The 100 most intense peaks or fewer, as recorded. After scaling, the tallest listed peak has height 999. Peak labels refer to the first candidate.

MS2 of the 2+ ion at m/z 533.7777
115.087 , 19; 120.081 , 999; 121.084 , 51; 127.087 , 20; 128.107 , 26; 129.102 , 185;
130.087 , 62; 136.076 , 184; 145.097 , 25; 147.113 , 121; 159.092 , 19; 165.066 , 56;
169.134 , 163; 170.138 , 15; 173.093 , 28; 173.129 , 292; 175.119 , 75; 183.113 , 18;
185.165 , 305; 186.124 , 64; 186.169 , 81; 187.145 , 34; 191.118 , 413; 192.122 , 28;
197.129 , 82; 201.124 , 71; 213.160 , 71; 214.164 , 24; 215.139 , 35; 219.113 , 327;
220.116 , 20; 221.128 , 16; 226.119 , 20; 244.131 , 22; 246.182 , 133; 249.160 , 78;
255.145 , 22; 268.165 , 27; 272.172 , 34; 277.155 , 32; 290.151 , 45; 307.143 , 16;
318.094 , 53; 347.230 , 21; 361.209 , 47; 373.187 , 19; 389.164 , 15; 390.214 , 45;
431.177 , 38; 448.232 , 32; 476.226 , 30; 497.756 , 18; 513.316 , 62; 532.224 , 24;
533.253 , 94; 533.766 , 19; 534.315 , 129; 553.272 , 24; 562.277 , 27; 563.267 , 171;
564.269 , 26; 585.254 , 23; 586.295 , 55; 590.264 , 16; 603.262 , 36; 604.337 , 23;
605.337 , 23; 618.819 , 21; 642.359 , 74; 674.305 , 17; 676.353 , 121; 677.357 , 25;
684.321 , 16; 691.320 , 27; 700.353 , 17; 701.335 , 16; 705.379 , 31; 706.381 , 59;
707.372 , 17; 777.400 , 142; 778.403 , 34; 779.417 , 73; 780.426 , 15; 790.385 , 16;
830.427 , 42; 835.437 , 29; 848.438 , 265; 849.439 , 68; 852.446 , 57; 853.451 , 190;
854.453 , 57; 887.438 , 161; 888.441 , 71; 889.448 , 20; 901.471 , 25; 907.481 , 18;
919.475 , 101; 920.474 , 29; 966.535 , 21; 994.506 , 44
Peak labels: 147.113 y1, 246.182 y2, 361.209 y3, 563.267 y5, 676.353 y6, 777.400 y7, 848.438 y8, 919.475 y9, 219.113 b2, 290.151 b3, 129.102 y1-H2O, 130.087 y1-NH3, 830.427 y8-H2O, 901.471 y9-H2O, 373.187 b4-H2O, 191.118 a2, 145.097 int AT-CO, 173.093 int AT, 173.129 int LS-CO, 183.113 int LS-H2O, 187.145 int TL-CO, 197.129 int TL-H2O, 201.124 int LS, 215.139 int TL, 226.119 int AAT-H2O, 244.131 int AAT, 318.094 int SDD, 431.177 int LSDD, 120.081 Imm-F, 121.084 Imm-F M+1, 192.122 a2 M+1, 220.116 b2 M+1, 564.269 y5 M+1, 677.357 y6 M+1, 778.403 y7 M+1, 849.439 y8 M+1, 920.474 y9 M+1
Ranked matches:
  FAATLSDDVK (0.99)
Formula: C47H75N11O17
Monoisotopic mass: 1065.5342 Da
Precursor mass error: +6.2 ppm
Matched intensity: 57%
Bond coverage: 8 of 9
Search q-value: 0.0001
Source protein: Mesencephalic astrocyte-derived neurotrophic factor homolog (101744776, A0A8R2AEP1)
Species: Bombyx mori

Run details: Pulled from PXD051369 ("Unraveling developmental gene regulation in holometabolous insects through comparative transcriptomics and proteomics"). Material from Bombyx mori was analysed. Cryo-milled whole animals lysed in LDS/DTT, short NuPAGE gel run, in-gel trypsin digestion, C18 StageTips; 50 cm C18 nanoLC, Orbitrap Exploris 480, positive mode, top-20 DDA; MaxQuant LFQ. Conditions of this sample: material: whole animal; time: pupa, day 3 post-pupation; stage: pupa. The protease here was trypsin. For these measurements the instrument was Orbitrap Exploris 480 and fragmentation was done by HCD.